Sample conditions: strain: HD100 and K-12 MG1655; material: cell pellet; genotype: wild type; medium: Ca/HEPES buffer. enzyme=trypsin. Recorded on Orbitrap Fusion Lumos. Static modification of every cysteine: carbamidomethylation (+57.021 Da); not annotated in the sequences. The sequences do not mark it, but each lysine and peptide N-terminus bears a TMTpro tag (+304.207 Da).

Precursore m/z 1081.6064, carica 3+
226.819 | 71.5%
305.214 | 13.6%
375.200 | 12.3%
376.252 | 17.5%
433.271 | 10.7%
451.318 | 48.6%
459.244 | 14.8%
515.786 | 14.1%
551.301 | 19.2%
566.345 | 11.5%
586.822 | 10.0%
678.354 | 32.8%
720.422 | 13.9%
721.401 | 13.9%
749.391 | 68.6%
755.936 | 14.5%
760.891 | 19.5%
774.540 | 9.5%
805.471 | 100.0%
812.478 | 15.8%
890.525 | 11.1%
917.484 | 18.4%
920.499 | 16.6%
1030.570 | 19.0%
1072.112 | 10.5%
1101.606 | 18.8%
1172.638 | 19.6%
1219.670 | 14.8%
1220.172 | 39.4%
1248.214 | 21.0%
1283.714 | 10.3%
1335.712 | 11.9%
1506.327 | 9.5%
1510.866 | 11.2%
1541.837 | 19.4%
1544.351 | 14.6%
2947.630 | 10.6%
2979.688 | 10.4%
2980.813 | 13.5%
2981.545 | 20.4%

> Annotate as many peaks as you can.
y5 805.471
b5 749.391
y1 451.318
b19^2 13C 1220.172
b4 678.354
b10 1172.638
b8 1030.570
b9 1101.606
b7 917.484
b1 376.252
y6 920.499
y10^2 812.478
b19^2 1219.670
y9^2 755.936
y8^2 720.422
a5 721.401
intact tag 305.214
b11 1335.712
y2 566.345
y9 1510.866
y12^2 890.525
b2 433.271

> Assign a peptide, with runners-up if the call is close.
AGMNAPAIAAYQGVLASKDPAADK (near certain)

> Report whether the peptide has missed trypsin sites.
1: after K18.

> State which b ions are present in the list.
b1, b2, b4, b5, b7, b8, b9, b10, b11 and b19.

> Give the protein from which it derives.
Adventurous gliding motility protein U (agmU, Q6MPL7), residues 722 to 745.